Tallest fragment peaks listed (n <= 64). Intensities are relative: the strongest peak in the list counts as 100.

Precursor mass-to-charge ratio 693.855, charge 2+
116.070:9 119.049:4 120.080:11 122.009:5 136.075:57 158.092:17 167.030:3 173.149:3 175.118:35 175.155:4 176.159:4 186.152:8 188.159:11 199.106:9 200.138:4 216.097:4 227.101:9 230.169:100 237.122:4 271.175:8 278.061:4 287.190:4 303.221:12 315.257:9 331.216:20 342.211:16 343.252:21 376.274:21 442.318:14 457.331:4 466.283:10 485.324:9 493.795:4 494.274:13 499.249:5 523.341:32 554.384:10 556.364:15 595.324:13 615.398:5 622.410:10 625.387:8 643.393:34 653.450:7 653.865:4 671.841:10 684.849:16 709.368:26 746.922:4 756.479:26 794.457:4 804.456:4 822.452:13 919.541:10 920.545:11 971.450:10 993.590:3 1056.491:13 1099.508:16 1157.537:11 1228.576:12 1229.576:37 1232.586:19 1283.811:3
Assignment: (tmt)-TYTNLC(mmts)QLR (confidence 99%)
Modifications: a TMT 6/10/11-plex tag on the N-terminus and methylthio (MMTS) blocking on C6
Molecular formula: C56[13C]4H100N15[15N]O17S2
Intensity explained: 45%
Bond coverage: 8 of 8
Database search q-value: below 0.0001
Measured neutral mass: 1385.695 Da
Order not fixed by the main ion series: none
Marked peaks: 136.075 is Y immonium; 158.092 is y1-17; 175.118 is y1; 230.169 is intact tag; 271.175 is y2-17; 303.221 is a1; 331.216 is b1; 466.283 is a2; 494.274 is b2; 595.324 is b3; 684.849 is precursor-18(2+); 709.368 is b4; 794.457 is a5; 822.452 is b5; 971.450 is b6; 1056.491 is y8; 1099.508 is b7

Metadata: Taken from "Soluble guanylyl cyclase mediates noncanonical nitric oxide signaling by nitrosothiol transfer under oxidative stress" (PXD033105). The study's record names Mus musculus and Rattus norvegicus. enzyme=trypsin. The peptides were measured on Q Exactive HF.